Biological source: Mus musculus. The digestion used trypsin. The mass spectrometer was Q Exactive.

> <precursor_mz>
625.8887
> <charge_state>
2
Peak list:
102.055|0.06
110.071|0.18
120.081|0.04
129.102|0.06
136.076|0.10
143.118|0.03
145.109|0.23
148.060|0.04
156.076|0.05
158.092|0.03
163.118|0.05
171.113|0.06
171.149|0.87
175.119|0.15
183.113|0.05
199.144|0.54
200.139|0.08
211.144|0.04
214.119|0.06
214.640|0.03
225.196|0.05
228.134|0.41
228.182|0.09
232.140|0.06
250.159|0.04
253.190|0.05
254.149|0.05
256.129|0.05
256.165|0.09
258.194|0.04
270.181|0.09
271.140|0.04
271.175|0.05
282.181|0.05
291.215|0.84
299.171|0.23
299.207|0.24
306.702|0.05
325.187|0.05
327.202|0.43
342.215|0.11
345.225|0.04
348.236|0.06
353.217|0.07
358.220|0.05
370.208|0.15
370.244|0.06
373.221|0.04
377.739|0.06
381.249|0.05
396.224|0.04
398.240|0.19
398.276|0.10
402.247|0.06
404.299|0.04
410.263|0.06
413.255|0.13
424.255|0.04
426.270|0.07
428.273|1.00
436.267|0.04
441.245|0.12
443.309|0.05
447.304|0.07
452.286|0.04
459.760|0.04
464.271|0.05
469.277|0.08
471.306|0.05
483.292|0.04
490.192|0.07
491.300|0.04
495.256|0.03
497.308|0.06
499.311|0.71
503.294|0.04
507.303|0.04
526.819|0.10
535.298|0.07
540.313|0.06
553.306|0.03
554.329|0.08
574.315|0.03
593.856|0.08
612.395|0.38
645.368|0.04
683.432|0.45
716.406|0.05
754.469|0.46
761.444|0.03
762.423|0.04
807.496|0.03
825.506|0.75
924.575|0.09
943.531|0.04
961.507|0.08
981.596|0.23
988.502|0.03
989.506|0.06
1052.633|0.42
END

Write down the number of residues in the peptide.
12 residues in total.

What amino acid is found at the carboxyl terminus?
Lysine (K).

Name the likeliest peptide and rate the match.
* VVAGVAAALAHK(+144.10), probability 99%

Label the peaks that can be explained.
291.215 = y1 | 428.273 = y2 | 499.311 = y3 | 612.395 = y4 | 683.432 = y5 | 754.469 = y6 | 377.739 = y6++ | 825.506 = y7 | 413.255 = y7++ | 924.575 = y8 | 981.596 = y9 | 491.300 = y9++ | 1052.633 = y10 | 526.819 = y10++ | 199.144 = b2 | 270.181 = b3 | 327.202 = b4 | 426.270 = b5 | 497.308 = b6 | 410.263 = y2-H2O | 171.149 = a2 | 299.207 = a4 | 398.276 = a5 | 143.118 = int. VA-CO | 171.113 = int. VA | 214.119 = int. AAA | 228.134 = int. VAG | 256.165 = int. AAL | 299.171 = int. AGVA | 110.071 = Imm-H | 145.109 = intact tag

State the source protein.
Beta-globin (Hbb-bs, A8DUK4), residues 134 to 145 (not unique: other genes encoding it, 1).

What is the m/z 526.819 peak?
That's y10++ at m/z 526.819, in other words the last 10 residues (AGVAAALAHK), charge 2+.

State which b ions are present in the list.
b2, b3, b4, b5 and b6.

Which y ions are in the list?
y1, y2, y3, y4, y5, y6, y7, y8, y9 and y10.